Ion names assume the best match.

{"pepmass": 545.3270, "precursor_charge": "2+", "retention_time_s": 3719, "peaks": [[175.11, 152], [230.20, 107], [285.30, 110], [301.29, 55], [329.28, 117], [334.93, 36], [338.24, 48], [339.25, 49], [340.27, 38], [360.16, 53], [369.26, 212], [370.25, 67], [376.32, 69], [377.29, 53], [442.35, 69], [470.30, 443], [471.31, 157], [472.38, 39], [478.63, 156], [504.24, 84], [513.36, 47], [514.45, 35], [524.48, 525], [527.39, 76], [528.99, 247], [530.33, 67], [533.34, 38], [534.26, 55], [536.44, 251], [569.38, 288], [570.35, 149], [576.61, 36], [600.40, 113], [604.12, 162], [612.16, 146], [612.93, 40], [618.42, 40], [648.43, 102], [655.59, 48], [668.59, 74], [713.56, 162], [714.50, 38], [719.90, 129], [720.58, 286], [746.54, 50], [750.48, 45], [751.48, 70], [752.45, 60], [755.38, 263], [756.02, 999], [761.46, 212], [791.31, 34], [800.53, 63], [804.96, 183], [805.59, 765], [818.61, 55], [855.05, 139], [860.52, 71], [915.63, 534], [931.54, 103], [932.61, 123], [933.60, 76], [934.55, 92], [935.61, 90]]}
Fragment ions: 915.63 -> b7 | 536.44 -> precursor-18^2 | 761.46 -> y7 | 713.56 -> b5 | 175.11 -> y1 | 329.28 -> b1 | 600.40 -> b4 | 648.43 -> y6 | 442.35 -> b2 | 800.53 -> b6 | 301.29 -> a1 | 360.16 -> y3-17 | 714.50 -> b5 isotope
Call: (+229.16)-VLSALSDR
Estimated confidence: 99%
Modifications: a TMT 6/10/11-plex tag on the N-terminus
Molecular formula: C44[13C]4H85N12[15N]O15
Monoisotopic mass: 1088.6393 Da
Intensity explained: 21%
Bond coverage: 6 of 7
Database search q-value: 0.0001
Species: Homo sapiens
Precursor neutral mass: 1088.639 Da

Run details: The specimen is from Homo sapiens. Sample conditions: run type: fraction series; strain: Jurkat; material: cells; health: T-cell acute lymphoblastic leukemia cell line; time: 4 hours; tmt channels: vehicle (DMSO) x3, ALV1 1 µM, ALV2 1 µM; fraction: 11. Proteolysis was carried out with trypsin. MS/MS on Orbitrap Fusion Lumos, fragmentation by CID. MS2 resolution: low (0.5 m/z tolerance).